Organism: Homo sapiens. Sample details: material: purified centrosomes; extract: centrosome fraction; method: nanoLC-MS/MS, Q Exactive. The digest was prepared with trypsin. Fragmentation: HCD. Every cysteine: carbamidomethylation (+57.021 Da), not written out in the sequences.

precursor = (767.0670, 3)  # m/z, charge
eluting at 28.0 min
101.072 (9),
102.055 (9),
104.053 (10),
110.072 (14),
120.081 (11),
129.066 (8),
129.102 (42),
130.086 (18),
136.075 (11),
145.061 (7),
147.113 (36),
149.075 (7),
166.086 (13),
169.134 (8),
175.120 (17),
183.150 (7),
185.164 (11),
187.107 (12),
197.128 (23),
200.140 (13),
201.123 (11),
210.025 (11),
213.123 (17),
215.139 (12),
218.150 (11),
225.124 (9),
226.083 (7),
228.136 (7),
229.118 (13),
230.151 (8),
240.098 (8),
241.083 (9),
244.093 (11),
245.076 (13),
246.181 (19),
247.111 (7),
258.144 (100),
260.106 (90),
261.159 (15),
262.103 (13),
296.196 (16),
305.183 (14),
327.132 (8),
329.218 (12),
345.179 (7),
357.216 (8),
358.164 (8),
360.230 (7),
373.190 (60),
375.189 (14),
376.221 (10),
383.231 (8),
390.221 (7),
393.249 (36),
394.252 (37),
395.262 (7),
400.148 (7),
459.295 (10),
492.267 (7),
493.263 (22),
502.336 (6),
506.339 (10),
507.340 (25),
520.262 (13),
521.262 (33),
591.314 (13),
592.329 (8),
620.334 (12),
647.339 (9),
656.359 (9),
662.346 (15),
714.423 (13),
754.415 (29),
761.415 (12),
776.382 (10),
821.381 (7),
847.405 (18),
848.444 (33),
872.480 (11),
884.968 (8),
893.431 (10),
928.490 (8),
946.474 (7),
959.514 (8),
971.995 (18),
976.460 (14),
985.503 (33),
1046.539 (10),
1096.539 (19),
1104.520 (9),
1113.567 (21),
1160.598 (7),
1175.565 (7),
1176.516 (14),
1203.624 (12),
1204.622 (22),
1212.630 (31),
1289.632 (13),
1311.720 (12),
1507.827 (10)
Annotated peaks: 147.113 = y1 | 218.150 = y2 | 305.183 = y3 | 376.221 = y4 | 591.314 = y6 | 662.346 = y7 | 761.415 = y8 | 848.444 = y9 | 985.503 = y10 | 493.263 = y10 2+ | 1113.567 = y11 | 1212.630 = y12 | 1311.720 = y13 | 656.359 = y13 2+ | 1507.827 = y15 | 754.415 = y15 2+ | 884.968 = y18 2+ | 928.490 = y19 2+ | 971.995 = y20 2+ | 145.061 = b2 | 258.144 = b3 | 357.216 = b4 | 129.102 = y1-H2O | 130.086 = y1-NH3 | 200.140 = y2-H2O | 201.123 = y2-NH3 | 1096.539 = y11-NH3 | 647.339 = y13-H2O 2+ | 230.151 = a3 | 329.218 = a4 | 244.093 = int. SSS-H2O | 262.103 = int. SSS | 296.196 = int. PVV | 345.179 = int. SVAS | 383.231 = int. SPVV | 101.072 = Q immonium | 110.072 = H immonium
Candidates:
  SGLVSSSSSPVVVQHSVASQASAK (prob. 99%)
Modifications: none | Molecular formula: C96H163N29O36 | Theoretical neutral mass: 2298.1816 Da | Error: -1.0 ppm | Measured neutral mass: 2298.179 Da | Residues whose order the peaks leave open: S1-G2, P10-V11, S19-Q20